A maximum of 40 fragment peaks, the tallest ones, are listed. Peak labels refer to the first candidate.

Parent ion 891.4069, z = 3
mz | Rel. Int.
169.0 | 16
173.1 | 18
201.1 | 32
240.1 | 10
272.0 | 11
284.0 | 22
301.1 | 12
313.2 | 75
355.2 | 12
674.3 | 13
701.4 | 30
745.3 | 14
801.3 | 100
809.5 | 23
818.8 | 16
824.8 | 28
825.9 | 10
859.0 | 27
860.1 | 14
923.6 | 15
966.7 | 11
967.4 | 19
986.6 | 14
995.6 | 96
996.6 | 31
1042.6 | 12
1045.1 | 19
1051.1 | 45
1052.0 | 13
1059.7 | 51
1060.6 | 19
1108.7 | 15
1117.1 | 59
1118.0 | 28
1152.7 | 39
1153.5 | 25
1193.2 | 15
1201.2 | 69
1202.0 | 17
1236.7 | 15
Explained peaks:
mz,ion
313.2,y2 +QR[Label:13C(6)15N(4)]
809.5,y13^2
859.0,y14^2 +V
923.6,y15^2 +E
967.4,y16^2 +S
995.6,y17^2 +G
1059.7,y18^2 +Q
1117.1,y19^2 +D
745.3,y19^3
1152.7,y20^2 +A
1201.2,y21^2 +P
801.3,y21^3
1236.7,y22^2 +A
201.1,b2 +AE
272.0,b3 +A
986.6,y17-H2O^2
173.1,a2
What it could be:
#1 AEAPADQGSEVTDNQR[Label:13C(6)15N(4)]EEAVHDQR[Label:13C(6)15N(4)] | 0.99
PTMs: a heavy SILAC label on R16 and a heavy SILAC label on R24; Formula: C93[13C]12H166N28[15N]8O45; Theoretical neutral mass: 2671.1973 Da; Precursor mass error: +0.6 ppm; Matched intensity: 61%; Source protein: Coiled-coil domain-containing protein 8 (CCDC8, Q9H0W5); Position in protein: 393-416; Stretches of unproven order: A1-E2, T12-D22, Q23-R24

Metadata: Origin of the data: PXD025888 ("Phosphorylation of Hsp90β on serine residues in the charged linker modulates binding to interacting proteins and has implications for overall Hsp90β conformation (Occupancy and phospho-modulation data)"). Sample organism: Homo sapiens. Instrument: Orbitrap Fusion. The fragment scans are low resolution (about ±0.5 m/z).